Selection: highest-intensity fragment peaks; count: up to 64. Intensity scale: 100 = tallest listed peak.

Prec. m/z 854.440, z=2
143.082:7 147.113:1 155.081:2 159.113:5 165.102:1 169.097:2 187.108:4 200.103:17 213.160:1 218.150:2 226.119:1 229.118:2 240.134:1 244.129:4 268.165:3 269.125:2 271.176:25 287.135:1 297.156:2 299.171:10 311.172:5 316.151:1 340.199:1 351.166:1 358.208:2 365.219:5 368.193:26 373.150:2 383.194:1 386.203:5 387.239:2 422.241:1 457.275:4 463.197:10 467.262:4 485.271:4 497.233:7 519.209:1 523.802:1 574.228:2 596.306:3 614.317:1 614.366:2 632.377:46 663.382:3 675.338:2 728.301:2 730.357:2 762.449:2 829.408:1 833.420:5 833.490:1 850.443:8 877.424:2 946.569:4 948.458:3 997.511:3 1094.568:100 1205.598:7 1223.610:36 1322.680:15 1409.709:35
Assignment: AAGVSVEPFW(+31.99)PGLFAK, 90%
Mods: dioxidation on W10 | Elemental formula: C82H118N18O22 | Calculated mass: 1706.8668 Da | Share of listed intensity explained: 88% | Bonds covered: 12 of 15 | Organism: Mus musculus
Ion assignments: 1094.568 -> y9 | 632.377 -> y6 | 1223.610 -> y10 | 1409.709 -> y12 | 368.193 -> b5-H2O | 271.176 -> a4 | 200.103 -> b3 | 1322.680 -> y11 | 299.171 -> b4 | 463.197 -> internal PFW(+31.99) | 850.443 -> y7 | 1205.598 -> y10-H2O | 143.082 -> b2 | 833.420 -> y7-NH3 | 365.219 -> y3 | 159.113 -> internal VS-CO | 386.203 -> b5 | 467.262 -> b6-H2O | 187.108 -> internal VS | 457.275 -> a6 | 244.129 -> internal GVS | 485.271 -> b6 | 997.511 -> y8 | 596.306 -> b7-H2O | 268.165 -> internal PGL | 373.150 -> internal W(+31.99)PG | 218.150 -> y2 | 730.357 -> internal PFW(+31.99)PGL | 358.208 -> a5 | 155.081 -> internal PG | 169.097 -> internal VS-H2O | 229.118 -> internal VE | 316.151 -> internal SVE | 147.113 -> y1 | 226.119 -> internal GVS-H2O | 614.317 -> b7

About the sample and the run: Species sampled: Mus musculus. Conditions of this sample: material: RNA pull-down eluate from differentiated neuronal cell lysate; extract: desthiobiotinylated RNA affinity purification. Proteins were subjected to digestion with trypsin. These spectra were measured on Q Exactive HF. Peaks come from MaxQuant's processed lists, in which most multiply charged fragments are given as 1+.